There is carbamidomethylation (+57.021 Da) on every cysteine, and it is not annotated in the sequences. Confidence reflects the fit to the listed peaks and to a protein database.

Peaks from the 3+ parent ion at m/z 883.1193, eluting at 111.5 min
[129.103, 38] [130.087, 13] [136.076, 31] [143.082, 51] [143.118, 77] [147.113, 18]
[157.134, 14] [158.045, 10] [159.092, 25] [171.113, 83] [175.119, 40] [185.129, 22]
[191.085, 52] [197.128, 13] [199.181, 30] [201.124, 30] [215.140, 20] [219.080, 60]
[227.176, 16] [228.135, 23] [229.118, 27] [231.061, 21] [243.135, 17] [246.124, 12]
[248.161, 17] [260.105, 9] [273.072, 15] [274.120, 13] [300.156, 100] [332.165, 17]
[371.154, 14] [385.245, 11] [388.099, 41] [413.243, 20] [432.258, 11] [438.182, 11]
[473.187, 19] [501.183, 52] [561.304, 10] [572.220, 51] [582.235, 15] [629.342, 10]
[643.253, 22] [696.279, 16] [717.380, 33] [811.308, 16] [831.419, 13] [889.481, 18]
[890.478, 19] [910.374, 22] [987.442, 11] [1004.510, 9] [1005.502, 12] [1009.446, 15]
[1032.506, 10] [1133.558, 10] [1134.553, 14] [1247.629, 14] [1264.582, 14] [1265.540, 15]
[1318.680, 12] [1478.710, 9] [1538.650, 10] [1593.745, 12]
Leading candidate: SMIASTAITVHYLDLSLNPSGEVTK
Certainty: probable
Close rivals: none in contention
PTMs: none
Molecular formula: C116H191N29O39S
Explained intensity: 19%
Organism: Felis catus
Fragment matches: y1 (147.113); y2 (248.161); y7 (717.380); y8 (831.419); b2 (219.080); b3 (332.165); y1-18 (129.103); y1-17 (130.087); a2 (191.085); Y immonium (136.076)

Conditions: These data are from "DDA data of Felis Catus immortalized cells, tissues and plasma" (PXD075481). In terms of species, the sample is from Felis catus. Resource study building a PeptideAtlas of the domestic cat proteome from immortalized feline cell lines, several tissues and serum using DDA proteomics. Tissues come from a single healthy cat, acquired as technical replicate runs; the aim is identification coverage, not comparison between groups. Sample conditions: material: brain tissue; health: healthy. Proteolytic enzyme: trypsin. The instrument in this experiment was Q Exactive HF; ions were fragmented by HCD.